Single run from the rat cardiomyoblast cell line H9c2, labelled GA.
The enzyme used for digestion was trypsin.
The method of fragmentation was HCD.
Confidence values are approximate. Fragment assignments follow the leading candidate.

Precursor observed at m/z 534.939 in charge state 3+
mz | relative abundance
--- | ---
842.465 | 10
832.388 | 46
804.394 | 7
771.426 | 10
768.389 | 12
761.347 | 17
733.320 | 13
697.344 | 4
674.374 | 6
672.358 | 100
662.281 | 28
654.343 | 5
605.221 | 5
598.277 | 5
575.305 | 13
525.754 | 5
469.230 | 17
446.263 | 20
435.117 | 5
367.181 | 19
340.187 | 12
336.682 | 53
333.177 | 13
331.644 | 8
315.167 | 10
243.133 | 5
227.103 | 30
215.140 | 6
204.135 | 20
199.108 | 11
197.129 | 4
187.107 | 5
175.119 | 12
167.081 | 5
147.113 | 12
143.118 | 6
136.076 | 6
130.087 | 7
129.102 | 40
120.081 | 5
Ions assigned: 147.113 (y1), 204.135 (y2), 333.177 (y3), 446.263 (y4), 575.305 (y5), 672.358 (y6), 336.682 (y6^2+), 771.426 (y7), 842.465 (y8), 662.281 (b6), 331.644 (b6^2+), 761.347 (b7), 832.388 (b8), 129.102 (y1-H2O), 130.087 (y1-NH3), 187.107 (y2-NH3), 315.167 (y3-H2O), 654.343 (y6-H2O), 768.389 (b8-CH4SO), 804.394 (a8), 197.129 (int. VP), 199.108 (int. PE-CO), 215.140 (int. EI-CO), 227.103 (int. PE), 243.133 (int. EI), 340.187 (int. PEI), 435.117 (int. GDM(+15.99)D), 469.230 (int. PEIE)
Possible identities: {"VKGDM(+15.99)DVAVPEIEGK": "99%"}
Molecular formula: C68H115N17O25S | Monoisotopic mass: 1601.7971 Da | Matched intensity: 85% | Bond coverage: 9 of 14 | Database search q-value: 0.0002 | Order taken from the database: V1-D6